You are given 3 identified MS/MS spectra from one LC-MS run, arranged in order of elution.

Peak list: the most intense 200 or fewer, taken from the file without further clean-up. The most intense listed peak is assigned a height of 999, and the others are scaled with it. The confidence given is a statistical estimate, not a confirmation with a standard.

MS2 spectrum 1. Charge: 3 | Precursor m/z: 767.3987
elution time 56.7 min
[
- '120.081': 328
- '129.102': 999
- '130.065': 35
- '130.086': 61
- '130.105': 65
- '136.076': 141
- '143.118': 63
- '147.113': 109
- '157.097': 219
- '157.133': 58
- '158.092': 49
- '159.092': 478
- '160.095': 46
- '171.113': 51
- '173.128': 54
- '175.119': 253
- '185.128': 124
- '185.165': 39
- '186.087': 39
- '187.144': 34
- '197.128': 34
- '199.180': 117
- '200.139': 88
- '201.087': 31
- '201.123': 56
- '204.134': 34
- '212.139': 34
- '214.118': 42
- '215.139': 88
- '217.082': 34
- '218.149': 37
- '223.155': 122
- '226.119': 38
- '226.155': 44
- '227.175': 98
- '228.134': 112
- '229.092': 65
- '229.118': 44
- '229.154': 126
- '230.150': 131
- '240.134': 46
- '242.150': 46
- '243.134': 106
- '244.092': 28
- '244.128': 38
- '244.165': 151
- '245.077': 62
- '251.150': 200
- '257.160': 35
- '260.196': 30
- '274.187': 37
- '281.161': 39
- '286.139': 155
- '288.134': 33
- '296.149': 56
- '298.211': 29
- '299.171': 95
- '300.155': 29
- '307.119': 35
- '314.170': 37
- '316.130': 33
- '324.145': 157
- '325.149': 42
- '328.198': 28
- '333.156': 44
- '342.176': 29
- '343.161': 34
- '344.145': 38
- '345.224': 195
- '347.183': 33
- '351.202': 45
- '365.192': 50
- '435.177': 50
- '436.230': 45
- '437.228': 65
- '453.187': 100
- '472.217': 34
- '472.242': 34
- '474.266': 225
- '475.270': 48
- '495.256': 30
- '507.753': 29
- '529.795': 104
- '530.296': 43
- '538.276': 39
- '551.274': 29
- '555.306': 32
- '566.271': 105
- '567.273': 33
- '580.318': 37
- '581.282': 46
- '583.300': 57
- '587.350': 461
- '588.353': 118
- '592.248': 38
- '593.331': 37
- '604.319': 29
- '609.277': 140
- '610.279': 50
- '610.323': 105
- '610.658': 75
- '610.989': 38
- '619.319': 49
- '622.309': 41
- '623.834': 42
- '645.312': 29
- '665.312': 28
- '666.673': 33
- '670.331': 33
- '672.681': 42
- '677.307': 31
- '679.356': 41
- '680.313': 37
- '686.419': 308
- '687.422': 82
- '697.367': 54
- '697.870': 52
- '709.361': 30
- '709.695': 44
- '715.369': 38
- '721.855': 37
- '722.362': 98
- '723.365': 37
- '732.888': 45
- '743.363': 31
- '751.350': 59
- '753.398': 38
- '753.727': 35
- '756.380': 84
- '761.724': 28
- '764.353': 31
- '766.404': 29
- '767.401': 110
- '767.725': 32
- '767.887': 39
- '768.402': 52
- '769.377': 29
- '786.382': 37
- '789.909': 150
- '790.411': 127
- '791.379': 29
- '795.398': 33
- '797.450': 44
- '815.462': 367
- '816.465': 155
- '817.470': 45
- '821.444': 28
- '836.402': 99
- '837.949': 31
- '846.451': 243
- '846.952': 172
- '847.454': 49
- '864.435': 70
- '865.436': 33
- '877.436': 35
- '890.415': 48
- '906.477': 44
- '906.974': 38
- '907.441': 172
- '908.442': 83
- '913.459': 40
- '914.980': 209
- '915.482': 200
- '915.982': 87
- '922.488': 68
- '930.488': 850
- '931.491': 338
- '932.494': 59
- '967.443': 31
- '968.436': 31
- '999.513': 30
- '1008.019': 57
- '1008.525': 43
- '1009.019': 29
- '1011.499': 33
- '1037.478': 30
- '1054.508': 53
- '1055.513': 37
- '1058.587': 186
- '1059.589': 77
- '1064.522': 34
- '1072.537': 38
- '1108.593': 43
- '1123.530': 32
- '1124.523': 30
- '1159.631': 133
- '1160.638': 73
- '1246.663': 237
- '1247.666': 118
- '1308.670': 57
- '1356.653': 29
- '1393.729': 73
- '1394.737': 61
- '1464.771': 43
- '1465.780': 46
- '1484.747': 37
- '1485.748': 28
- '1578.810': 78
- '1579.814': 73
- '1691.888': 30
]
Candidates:
#1 [Carbamyl]-IEWHLNAFSTKDEVIEAVR (0.99)
Molecular formula: C103H158N28O32
Bond coverage: 18 of 18
Protein: Collagen alpha-1(XIV) chain (COL14A1, Q05707)
Identified fragments: a1 (129.102) | y8 (930.488) | immonium W (159.092) | y5 (587.350) | y7 (815.462) | y8 isotope (931.491) | immonium F (120.081) | y6 (686.419) | y1 (175.119) | y15++ (846.451) | y11 (1246.663) | y4 (474.266) | b1 (157.097) | y16++ (914.980) | y16++ isotope (915.482) | internal HL (251.150) | y3 (345.224) | y9 (1058.587) | y15++ isotope (846.952) | b7 (907.441) | internal WH (324.145) | b2 (286.139) | y7 isotope (816.465) | y14++ (789.909) | b4 (609.277) | y10 (1159.631) | internal TK (230.150) | y14++ isotope (790.411) | internal HL-CO (223.155) | y5 isotope (588.353) | y11 isotope (1247.666) | internal LN (228.134) | internal IE (243.134) | y16+++ (610.323) | internal EWHL (566.271) | y9++ (529.795) | internal EWH (453.187) | b6 (836.402) | b5 (722.362) | internal LNA (299.171) | internal LN-CO (200.139) | internal IE-CO (215.139) | y16++ 2nd isotope (915.982) | b7 isotope (908.442) | y6 isotope (687.422) | y14 (1578.810) | y9 isotope (1059.589) | y16+++ isotope (610.658) | y12 (1393.729) | y10 isotope (1160.638) | y14 isotope (1579.814) | a1 isotope (130.105) | internal WHL (437.228) | internal AV-CO (143.118) | internal DE (245.077) | y12 isotope (1394.737) | y8 2nd isotope (932.494) | y17++ (1008.019) | internal EV-CO (201.123) | internal WH-CO (296.149) | y12++ (697.367) | b8 (1054.508) | y12++ isotope (697.870) | internal AV (171.113) | b4 isotope (610.279) | internal HLN (365.192) | internal EWH-H2O (435.177) | y15++ 2nd isotope (847.454) | y1-NH3 (158.092) | b7-NH3 (890.415) | y4 isotope (475.270) | y13 isotope (1465.780) | immonium W isotope (160.095) | a4 (581.282) | internal HLNA (436.230) | y13++ (732.888) | y7 2nd isotope (817.470) | internal NAF (333.156) | y7-H2O (797.450) | internal EV (229.118) | y9++ isotope (530.296) | y13 (1464.771) | y17++ isotope (1008.525) | y11++ (623.834) | internal WH isotope (325.149) | y8-NH3 (913.459) | internal NA (186.087) | internal KD (244.128) | y18++ (1072.537) | internal DEV (344.145) | y16+++ 2nd isotope (610.989) | internal IEA (314.170) | y2 (274.187) | y10++ (580.318) | b5 isotope (723.365) | b8 isotope (1055.513) | y2-NH3 (257.160) | internal KDEV (472.242) | b3 (472.217) | internal DE-CO (217.082) | internal TK-H2O (212.139) | internal EW (316.130) | internal EWHL isotope (567.273) | internal EW-CO (288.134) | b9-H2O (1123.530) | internal EA (201.087) | b12++ (743.363) | b9-H2O isotope (1124.523) | y15 (1691.888) | y17-NH3++ (999.513) | b8-NH3 (1037.478) | internal EAV (300.155) | internal WHLN (551.274) | y17++ 2nd isotope (1009.019) | y3-NH3 (328.198) | precursor-NH3+++ (761.724)

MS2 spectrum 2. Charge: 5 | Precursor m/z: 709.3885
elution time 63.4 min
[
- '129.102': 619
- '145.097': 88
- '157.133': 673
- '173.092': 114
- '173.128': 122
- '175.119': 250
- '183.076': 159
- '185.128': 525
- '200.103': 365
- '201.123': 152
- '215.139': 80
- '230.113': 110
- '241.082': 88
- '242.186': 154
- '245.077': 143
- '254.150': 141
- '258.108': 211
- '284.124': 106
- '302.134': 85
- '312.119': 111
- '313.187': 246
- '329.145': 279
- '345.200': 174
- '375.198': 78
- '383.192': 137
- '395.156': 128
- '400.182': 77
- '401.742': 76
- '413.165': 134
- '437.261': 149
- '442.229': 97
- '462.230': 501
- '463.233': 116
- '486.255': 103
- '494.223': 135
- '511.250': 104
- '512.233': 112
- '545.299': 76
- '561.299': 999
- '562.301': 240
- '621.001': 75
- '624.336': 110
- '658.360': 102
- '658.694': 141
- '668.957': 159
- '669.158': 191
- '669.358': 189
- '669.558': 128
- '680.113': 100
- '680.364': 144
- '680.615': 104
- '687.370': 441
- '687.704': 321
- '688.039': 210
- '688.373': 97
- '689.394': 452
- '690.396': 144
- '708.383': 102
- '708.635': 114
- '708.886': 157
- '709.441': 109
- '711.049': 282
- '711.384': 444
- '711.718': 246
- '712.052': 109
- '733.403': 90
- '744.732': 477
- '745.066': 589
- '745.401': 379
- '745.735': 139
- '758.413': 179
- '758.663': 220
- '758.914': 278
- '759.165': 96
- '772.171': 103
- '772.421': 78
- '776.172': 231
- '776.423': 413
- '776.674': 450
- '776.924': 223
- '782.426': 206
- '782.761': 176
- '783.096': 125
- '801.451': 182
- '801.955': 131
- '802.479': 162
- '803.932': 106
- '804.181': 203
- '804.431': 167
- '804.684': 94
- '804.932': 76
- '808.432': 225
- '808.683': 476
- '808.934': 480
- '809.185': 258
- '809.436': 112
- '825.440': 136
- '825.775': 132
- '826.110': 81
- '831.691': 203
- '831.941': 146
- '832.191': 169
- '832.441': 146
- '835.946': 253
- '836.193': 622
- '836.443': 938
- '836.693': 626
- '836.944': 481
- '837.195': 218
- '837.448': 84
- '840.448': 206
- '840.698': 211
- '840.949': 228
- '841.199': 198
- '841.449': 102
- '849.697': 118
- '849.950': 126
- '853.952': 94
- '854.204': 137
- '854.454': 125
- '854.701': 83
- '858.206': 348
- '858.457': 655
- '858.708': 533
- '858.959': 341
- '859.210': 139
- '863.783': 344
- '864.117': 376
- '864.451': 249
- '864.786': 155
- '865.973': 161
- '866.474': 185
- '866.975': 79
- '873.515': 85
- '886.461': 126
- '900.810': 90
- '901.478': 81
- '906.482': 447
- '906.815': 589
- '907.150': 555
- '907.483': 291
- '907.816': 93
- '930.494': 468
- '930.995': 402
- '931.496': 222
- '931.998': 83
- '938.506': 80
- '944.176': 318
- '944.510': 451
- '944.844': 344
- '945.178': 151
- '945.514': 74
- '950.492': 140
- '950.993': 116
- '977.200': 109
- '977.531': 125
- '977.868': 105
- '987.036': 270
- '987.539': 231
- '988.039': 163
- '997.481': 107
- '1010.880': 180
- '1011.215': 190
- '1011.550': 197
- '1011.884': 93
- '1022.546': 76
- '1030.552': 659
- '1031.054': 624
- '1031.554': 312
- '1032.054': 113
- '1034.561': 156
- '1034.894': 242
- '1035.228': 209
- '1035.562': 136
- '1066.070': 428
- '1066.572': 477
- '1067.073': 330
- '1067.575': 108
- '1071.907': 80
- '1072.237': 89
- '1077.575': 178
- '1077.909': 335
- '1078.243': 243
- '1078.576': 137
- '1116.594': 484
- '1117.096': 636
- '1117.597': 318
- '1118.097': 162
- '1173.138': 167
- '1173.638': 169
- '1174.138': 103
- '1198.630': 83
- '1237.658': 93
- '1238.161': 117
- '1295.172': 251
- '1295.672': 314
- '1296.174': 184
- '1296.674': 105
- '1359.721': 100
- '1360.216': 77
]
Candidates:
#1 IAQEATVLKDELTASLEEVRKESEALKVSAER (0.99)
Molecular formula: C151H260N42O55
Bond coverage: 25 of 31
Protein: Catenin alpha-3 (CTNNA3, Q9UI47)
Identified fragments: y5 (561.299) | a2 (157.133) | y18++ (1030.552) | y20++ isotope (1117.096) | y18++ isotope (1031.054) | y20+++ isotope (745.066) | y24+++ isotope (906.815) | y24+++ 2nd isotope (907.150) | b2 (185.128) | y4 (462.230) | y20++ (1116.594) | y19++ isotope (1066.572) | y20+++ (744.732) | y16++ (930.494) | y6 (689.394) | y25+++ isotope (944.510) | y24+++ (906.482) | y19+++ isotope (711.384) | y18+++ (687.370) | y19++ (1066.070) | y16++ isotope (930.995) | y20+++ 2nd isotope (745.401) | y23+++ isotope (864.117) | internal AQ (200.103) | y25+++ 2nd isotope (944.844) | y23+++ (863.783) | y29+++ isotope (1077.909) | y19++ 2nd isotope (1067.073) | y18+++ isotope (687.704) | y25+++ (944.176) | y20++ 2nd isotope (1117.597) | y23++ isotope (1295.672) | y18++ 2nd isotope (1031.554) | y24+++ 3rd isotope (907.483) | y19+++ (711.049) | internal AQE (329.145) | y17++ (987.036) | y23++ (1295.172) | y1 (175.119) | y23+++ 2nd isotope (864.451) | b3 (313.187) | y19+++ 2nd isotope (711.718) | y29+++ 2nd isotope (1078.243) | y28+++ isotope (1034.894) | y5 isotope (562.301) | y17++ isotope (987.539) | y16++ 2nd isotope (931.496) | internal QE (258.108) | y18+++ 2nd isotope (688.039) | y28+++ 2nd isotope (1035.228) | y21+++ (782.426) | y27+++ 2nd isotope (1011.550) | y27+++ isotope (1011.215) | y15++ isotope (866.474) | y23++ 2nd isotope (1296.174) | y14++ (801.451) | y27+++ (1010.880) | y29+++ (1077.575) | y21+++ isotope (782.761) | y6++ (345.200) | y21++ isotope (1173.638) | y21++ (1173.138) | y17++ 2nd isotope (988.039) | y7 (802.479) | y20++ 3rd isotope (1118.097) | y15++ (865.973) | y28+++ (1034.561) | y23+++ 3rd isotope (864.786) | internal LK (242.186) | internal TV (201.123) | y25+++ 3rd isotope (945.178) | y8++ (437.261) | y6 isotope (690.396) | internal DE (245.077) | y17+++ isotope (658.694) | y20+++ 3rd isotope (745.735) | y29+++ 3rd isotope (1078.576) | y28+++ 3rd isotope (1035.562) | y22+++ (825.440) | y22+++ isotope (825.775) | y14++ isotope (801.955) | y26+++ isotope (977.531) | y21+++ 2nd isotope (783.096) | internal TV-CO (173.128) | y22++ isotope (1238.161) | y4 isotope (463.233) | internal AT (173.092) | y18++ 3rd isotope (1032.054) | internal QE-CO (230.113) | y19+++ 3rd isotope (712.052) | y26+++ (977.200) | y19++ 3rd isotope (1067.575) | internal EAT-H2O (284.124) | y26+++ 2nd isotope (977.868) | y23++ 3rd isotope (1296.674) | internal LKDE (486.255) | y21++ 2nd isotope (1174.138) | y17+++ (658.360) | b4 (442.229) | y18+++ 3rd isotope (688.373) | y27+++ 3rd isotope (1011.884) | y22++ (1237.658) | b14-H2O++ (733.403) | internal AT-CO (145.097) | y8 (873.515) | internal EAT (302.134) | y16++ 3rd isotope (931.998) | b11 (1198.630) | y22+++ 2nd isotope (826.110) | internal LT (215.139) | y15++ 2nd isotope (866.975) | y3 (375.198) | internal AQEA (400.182) | y7++ (401.742) | y10++ (545.299)

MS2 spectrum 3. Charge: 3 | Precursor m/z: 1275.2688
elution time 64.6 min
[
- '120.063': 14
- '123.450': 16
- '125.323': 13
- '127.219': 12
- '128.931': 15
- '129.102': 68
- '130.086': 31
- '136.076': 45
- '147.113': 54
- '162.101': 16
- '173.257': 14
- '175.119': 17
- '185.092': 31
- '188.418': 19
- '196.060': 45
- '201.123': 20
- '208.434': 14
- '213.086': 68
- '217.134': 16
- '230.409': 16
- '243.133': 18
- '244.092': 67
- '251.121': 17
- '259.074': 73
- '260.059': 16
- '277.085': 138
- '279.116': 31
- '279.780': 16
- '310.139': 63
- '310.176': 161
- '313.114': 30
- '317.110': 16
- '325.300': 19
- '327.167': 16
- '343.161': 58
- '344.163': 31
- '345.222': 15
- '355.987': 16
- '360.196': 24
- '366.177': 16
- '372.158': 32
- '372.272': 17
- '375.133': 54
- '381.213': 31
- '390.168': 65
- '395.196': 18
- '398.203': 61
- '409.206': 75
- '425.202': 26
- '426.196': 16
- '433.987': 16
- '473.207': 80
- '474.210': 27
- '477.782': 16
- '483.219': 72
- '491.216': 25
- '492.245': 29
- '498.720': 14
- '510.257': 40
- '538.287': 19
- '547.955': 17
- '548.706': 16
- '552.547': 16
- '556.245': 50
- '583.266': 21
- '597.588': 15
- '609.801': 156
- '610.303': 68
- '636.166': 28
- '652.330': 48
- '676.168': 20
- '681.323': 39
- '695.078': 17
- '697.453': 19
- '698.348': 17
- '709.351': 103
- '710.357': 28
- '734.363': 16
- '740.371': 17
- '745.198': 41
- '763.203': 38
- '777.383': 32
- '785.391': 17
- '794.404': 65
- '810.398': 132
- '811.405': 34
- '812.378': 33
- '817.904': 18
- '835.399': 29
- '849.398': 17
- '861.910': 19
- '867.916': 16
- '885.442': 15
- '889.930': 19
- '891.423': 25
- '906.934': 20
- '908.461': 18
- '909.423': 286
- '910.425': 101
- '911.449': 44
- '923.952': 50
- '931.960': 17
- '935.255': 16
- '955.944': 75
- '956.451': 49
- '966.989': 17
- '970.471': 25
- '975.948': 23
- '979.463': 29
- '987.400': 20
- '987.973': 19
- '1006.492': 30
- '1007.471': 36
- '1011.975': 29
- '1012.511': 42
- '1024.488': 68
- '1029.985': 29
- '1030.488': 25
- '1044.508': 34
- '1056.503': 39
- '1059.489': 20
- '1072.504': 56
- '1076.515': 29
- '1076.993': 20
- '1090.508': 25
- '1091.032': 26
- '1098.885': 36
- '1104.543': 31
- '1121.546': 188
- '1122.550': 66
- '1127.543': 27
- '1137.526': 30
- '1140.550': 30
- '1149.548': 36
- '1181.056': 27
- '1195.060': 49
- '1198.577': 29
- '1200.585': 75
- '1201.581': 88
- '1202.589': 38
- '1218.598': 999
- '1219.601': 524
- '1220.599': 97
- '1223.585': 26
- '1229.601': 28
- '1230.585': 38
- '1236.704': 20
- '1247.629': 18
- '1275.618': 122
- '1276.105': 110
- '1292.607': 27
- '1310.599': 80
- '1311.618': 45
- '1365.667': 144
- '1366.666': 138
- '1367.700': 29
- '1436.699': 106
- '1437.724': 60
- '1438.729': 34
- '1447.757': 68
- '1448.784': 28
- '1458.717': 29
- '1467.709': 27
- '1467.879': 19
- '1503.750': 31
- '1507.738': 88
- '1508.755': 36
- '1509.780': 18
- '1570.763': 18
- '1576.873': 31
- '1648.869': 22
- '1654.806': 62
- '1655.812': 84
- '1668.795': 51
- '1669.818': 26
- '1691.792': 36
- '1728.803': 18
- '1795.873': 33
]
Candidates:
#1 EM[Oxidation]LTTQAERFSKEEVDQMFAAFPPDVTGNLDYK (0.99)
Molecular formula: C168H255N41O57S2
Bond coverage: 19 of 32
Protein: Myosin regulatory light chain 2, ventricular/cardiac muscle isoform (MYL2, P10916)
Identified fragments: y11 (1218.598) | y11 isotope (1219.601) | y10 (1121.546) | y2 (310.176) | y11++ (609.801) | y12 (1365.667) | y12 isotope (1366.666) | b2 (277.085) | y7 (810.398) | y13 (1436.699) | y6 (709.351) | y11 2nd isotope (1220.599) | y14 (1507.738) | y11-NH3 (1201.581) | y15 isotope (1655.812) | b4-H2O (473.207) | b11 (1310.599) | b16++ (955.944) | y11-H2O (1200.585) | internal PPDV (409.206) | b2-H2O (259.074) | y11++ isotope (610.303) | y1-H2O (129.102) | y9 (1024.488) | b2-CH4SO (213.086) | internal DQ (244.092) | y10 isotope (1122.550) | b3 (390.168) | internal PPD (310.139) | y15 (1654.806) | internal VDQ (343.161) | y1 (147.113) | internal DQM (375.133) | b16++ isotope (956.451) | y5 (652.330) | immonium Y (136.076) | internal PPDVT (510.257) | y11-NH3 isotope (1202.589) | b30-NH3++ (1691.792) | y9-NH3 (1007.471) | y7 isotope (811.405) | b3-H2O (372.158) | b13-CH4SO (1503.750) | internal MF (279.116) | y1-NH3 (130.086) | internal VDQ isotope (344.163) | y9-H2O (1006.492) | internal FSKE (492.245) | y6 isotope (710.357) | b4-H2O isotope (474.210) | y3 (425.202) | b4 (491.216) | internal VT (201.123) | y4 (538.287) | internal MF-CO (251.121)

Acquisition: The sample was prepared from Homo sapiens. Sample conditions: clinical group: histologically normal; time: fetal; material: heart; extract: basic reversed-phase peptide fractionation; method: basic reversed-phase fractionation, LTQ Orbitrap Elite; fraction: 14. Peptides were produced with trypsin as the protease. MS/MS fragmentation: HCD.